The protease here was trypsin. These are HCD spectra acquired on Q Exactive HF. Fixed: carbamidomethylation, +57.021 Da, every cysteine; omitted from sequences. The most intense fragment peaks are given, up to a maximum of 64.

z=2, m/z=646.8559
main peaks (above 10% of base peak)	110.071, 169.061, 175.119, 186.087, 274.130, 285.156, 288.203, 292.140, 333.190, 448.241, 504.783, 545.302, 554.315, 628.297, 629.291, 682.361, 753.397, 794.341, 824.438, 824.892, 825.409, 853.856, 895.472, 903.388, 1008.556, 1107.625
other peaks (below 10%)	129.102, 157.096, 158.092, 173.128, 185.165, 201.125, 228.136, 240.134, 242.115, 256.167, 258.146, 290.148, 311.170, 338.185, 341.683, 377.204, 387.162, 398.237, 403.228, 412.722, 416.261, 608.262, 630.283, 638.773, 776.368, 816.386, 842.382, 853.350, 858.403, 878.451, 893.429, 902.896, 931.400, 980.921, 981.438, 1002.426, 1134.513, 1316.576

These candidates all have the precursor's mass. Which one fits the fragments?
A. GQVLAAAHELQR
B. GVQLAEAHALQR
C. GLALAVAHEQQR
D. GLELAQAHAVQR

The answer is A. Looking at matched b and y ions, we get 17 for A, 11 for B, 1 for C and 1 for D.

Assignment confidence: secure, 98%
Marked peaks:
mz,ion
186.087,b2+
895.472,y8+
175.119,y1+
824.438,y7+
1008.556,y9+
285.156,b3+
753.397,y6+
110.071,immonium H
682.361,y5+
1107.625,y10+
169.061,b2-NH3+
504.783,y9++
448.241,y8++
545.302,y4+
554.315,y10++
416.261,y3+
158.092,a2+
412.722,y7++
256.167,int(LAA)
398.237,b4+
878.451,y8-NH3+
377.204,y6++